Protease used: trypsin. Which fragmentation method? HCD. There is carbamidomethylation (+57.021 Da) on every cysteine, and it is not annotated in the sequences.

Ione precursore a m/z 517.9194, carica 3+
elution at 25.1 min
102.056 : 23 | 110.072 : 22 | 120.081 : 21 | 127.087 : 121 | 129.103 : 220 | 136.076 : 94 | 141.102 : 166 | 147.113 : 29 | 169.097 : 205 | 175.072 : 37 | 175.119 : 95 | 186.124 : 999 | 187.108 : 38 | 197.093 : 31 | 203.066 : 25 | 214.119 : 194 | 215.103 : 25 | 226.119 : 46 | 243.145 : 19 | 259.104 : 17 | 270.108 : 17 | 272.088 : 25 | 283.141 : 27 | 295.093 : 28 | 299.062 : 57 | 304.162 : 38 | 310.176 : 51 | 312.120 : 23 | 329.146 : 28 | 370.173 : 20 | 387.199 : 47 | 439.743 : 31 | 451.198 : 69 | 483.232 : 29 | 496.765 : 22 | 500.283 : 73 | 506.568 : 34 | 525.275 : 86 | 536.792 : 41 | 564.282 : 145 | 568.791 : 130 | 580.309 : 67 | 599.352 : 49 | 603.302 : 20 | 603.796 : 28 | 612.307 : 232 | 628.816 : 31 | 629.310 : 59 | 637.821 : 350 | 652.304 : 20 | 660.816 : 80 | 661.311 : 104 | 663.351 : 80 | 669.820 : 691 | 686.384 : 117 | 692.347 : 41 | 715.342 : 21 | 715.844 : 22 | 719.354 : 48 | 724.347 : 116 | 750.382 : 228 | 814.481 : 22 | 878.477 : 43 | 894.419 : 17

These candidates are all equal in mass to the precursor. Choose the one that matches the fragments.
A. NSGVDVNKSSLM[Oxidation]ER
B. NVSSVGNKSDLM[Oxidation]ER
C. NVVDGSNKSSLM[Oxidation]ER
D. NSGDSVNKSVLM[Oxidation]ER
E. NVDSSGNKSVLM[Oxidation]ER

Result: E, NVDSSGNKSVLM[Oxidation]ER.

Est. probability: 0.99
Fragment matches: 102.06: imm E, 169.10: SV-H2O internal, 175.07: SS internal, 175.12: y1, 186.12: a2, 187.11: SV internal, 197.09: b2-NH3, 203.07: DS internal, 214.12: b2, 215.10: VD internal, 243.15: NK internal, 259.10: SGN internal, 304.16: y2, 312.12: b3-NH3, 329.15: b3, 387.20: y3-CH4SO, 439.74: y7++, 451.20: y3, 496.77: y8++, 500.28: y4-CH4SO, 525.28: y9++, 536.79: y10-CH4SO++, 564.28: y4, 568.79: y10++, 580.31: y11-CH4SO++, 599.35: y5-CH4SO, 603.30: y11-H2O++, 603.80: y11-NH3++, 612.31: y11++, 637.82: y12-CH4SO++, 660.82: y12-H2O++, 661.31: y12-NH3++, 663.35: y5, 669.82: y12++, 686.38: y6-CH4SO, 719.35: y13++, 750.38: y6, 814.48: y7-CH4SO, 878.48: y7